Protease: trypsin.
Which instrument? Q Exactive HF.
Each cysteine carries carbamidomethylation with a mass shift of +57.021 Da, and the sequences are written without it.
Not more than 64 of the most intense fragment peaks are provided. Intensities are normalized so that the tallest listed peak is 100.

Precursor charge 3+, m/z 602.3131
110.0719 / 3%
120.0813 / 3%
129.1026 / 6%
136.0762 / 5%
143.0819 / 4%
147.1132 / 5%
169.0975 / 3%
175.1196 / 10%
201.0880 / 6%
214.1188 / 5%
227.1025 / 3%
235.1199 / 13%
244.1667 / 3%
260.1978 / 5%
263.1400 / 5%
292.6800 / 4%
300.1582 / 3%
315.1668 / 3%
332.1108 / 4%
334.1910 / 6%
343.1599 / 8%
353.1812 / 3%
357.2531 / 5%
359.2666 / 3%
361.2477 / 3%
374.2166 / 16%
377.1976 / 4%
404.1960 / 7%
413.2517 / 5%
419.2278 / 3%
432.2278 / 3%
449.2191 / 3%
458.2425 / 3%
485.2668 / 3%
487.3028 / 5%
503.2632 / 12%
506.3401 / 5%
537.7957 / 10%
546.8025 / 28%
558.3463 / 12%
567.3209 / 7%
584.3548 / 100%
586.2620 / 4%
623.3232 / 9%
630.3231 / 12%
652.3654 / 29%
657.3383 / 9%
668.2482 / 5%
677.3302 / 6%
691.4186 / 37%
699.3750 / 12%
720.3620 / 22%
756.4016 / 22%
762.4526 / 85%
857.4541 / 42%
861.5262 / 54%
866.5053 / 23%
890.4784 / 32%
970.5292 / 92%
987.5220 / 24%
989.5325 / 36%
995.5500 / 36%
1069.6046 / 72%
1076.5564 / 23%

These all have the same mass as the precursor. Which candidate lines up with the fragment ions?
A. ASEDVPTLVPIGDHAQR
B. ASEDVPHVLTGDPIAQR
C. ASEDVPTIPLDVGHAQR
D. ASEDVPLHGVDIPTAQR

ASEDVPHVLTGDPIAQR (B). Matched b and y ions per candidate: 3 for A, 11 for B, 4 for C and 4 for D.

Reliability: very strong, 99%
Peak annotations: 110.0719 [Imm-H], 175.1196 [y1+], 235.1199 [int. PH], 292.6800 [y5++], 332.1108 [int. SED], 334.1910 [int. VPH], 374.2166 [y3+], 449.2191 [int. DVPH], 487.3028 [y4+], 567.3209 [y5-NH3+], 584.3548 [y5+], 652.3654 [y12++], 699.3750 [y6+], 756.4016 [y7+], 857.4541 [y8+], 970.5292 [y9+], 1069.6046 [y10+]